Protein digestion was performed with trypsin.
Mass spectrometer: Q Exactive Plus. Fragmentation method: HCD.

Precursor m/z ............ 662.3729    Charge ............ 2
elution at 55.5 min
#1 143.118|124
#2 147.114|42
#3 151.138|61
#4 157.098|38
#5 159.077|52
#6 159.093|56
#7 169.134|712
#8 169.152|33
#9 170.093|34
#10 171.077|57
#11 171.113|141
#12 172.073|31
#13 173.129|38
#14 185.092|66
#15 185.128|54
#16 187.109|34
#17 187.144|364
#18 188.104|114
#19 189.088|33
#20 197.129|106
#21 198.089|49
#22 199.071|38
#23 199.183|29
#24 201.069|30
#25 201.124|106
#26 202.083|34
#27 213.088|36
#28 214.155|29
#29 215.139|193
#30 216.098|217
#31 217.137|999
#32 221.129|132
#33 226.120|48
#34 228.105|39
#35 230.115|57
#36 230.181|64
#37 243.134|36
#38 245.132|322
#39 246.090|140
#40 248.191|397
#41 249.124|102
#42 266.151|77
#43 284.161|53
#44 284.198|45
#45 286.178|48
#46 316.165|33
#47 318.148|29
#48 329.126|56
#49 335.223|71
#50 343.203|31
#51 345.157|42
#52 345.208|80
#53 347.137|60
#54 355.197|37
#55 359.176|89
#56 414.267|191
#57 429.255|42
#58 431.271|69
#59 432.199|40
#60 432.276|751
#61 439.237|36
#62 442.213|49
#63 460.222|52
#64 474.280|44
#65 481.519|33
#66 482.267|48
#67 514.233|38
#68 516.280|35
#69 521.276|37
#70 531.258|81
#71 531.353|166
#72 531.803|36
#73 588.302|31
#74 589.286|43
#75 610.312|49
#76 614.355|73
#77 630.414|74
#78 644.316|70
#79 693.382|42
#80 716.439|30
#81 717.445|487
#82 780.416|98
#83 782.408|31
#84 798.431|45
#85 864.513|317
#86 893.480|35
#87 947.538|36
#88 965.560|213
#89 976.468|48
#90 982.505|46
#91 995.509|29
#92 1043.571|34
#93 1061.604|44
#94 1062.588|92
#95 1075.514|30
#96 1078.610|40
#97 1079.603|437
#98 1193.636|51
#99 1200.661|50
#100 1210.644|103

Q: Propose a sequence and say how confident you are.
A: IMNTFSVVPSPK[Label:2H(4)]
Confidence in the match: almost certain

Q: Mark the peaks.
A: 217.137 a2 | 432.276 y4 | 169.134 internal VP-CO | 717.445 y7 | 1079.603 y10 | 248.191 y2 | 245.132 b2 | 864.513 y8 | 216.098 internal NT | 965.560 y9 | 414.267 y4-H2O | 246.090 internal MN | 221.129 internal TF-CO | 188.104 internal NT-CO | 197.129 internal VP | 1210.644 y11 | 249.124 internal TF | 359.176 b3 | 266.151 internal VPS-H2O | 630.414 y6 | 335.223 y3 | 185.092 internal PS | 230.181 y2-H2O | 151.138 y1 | 347.137 internal MNT | 329.126 internal MNT-H2O | 284.161 internal VPS | 460.222 b4 | 198.089 internal NT-H2O | 442.213 b4-H2O | 286.178 internal SVV | 474.280 y9-H2O++ | 589.286 b5-H2O | 157.098 internal PS-CO | 187.109 internal SV